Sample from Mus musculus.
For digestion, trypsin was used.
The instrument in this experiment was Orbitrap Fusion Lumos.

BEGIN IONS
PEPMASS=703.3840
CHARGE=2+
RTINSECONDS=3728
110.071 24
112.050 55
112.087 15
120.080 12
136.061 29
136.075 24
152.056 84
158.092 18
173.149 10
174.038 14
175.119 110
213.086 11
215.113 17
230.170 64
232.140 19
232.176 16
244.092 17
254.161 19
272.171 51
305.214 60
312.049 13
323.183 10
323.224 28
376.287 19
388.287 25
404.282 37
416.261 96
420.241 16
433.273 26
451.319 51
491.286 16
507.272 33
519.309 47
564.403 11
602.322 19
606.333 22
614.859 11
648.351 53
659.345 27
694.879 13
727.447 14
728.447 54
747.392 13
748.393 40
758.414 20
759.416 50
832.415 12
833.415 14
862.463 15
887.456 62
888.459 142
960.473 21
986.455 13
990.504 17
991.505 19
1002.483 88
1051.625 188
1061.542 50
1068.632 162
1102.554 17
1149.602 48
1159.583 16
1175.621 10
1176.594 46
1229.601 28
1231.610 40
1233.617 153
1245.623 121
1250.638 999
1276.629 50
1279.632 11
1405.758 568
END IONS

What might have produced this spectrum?
[TMTpro]-VDEVGGEALGR (prob. 99%)

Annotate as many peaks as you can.
y1 175.119, y2 232.140, y4 416.261, y6 602.322, y7 659.345, y8 758.414, y9 887.456, y10 1002.483, b1 404.282, b2 519.309, b3 648.351, b7 990.504, b8 1061.542, y1-NH3 158.092, y2-NH3 215.113, a1 376.287, prec 1405.758, R-NH3 immonium 112.087, cleaved tag 305.214, b7 isotope 991.505

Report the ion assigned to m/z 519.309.
The peak at m/z 519.309 is the ion b2, which here means the first 2 residues (VD), charge 1+.

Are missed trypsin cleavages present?
None were missed.